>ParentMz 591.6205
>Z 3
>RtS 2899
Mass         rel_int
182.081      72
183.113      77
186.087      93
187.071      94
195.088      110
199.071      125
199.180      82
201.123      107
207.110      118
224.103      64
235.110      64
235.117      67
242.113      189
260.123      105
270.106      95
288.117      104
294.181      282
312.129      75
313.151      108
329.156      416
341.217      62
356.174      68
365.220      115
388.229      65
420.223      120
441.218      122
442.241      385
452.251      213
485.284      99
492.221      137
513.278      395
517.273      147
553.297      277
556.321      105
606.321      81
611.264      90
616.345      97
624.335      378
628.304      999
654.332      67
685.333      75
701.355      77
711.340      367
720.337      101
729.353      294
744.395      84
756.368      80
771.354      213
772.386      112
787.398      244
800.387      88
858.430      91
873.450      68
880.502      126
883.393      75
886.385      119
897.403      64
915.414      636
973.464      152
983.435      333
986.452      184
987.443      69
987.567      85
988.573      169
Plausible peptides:
- RGDIADTADAYATSAFK (99%)
Modifications: none | Mass error: +1.1 ppm | Bonds covered: 13 of 16 | Taxon: Leishmania mexicana
Fragment assignments:
- y3^2, 183.113
- internal AD, 187.071
- internal ATS-H2O, 242.113
- internal ATS, 260.123
- internal ADT-H2O, 270.106
- internal ADT, 288.117
- y2, 294.181
- b3-NH3, 312.129
- b3, 329.156
- b7-H2O^2, 356.174
- y3, 365.220
- b4, 442.241
- y4, 452.251
- a5, 485.284
- b5, 513.278
- y5, 553.297
- y6-H2O, 606.321
- y6, 624.335
- b6, 628.304
- a7, 701.355
- b7-H2O, 711.340
- b7, 729.353
- y15-H2O^2, 771.354
- y7, 787.398
- b8, 800.387
- y8, 858.430
- b9-H2O, 897.403
- b9, 915.414
- y9, 973.464
- b10, 986.452

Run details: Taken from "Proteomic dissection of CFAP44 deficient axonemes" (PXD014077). The sample material stems from Leishmania mexicana MHOM/GT/2001/U1103. Recorded for this sample: strain: MHOM/GT/2001/U1103 Cas9 T7; material: flagellar skeletons (axonemes) of promastigotes; genotype: parental (Cas9 T7); extract: detergent- and salt-insoluble flagellar skeleton fraction. Proteins were cut into peptides with trypsin. These are HCD spectra acquired on Q Exactive.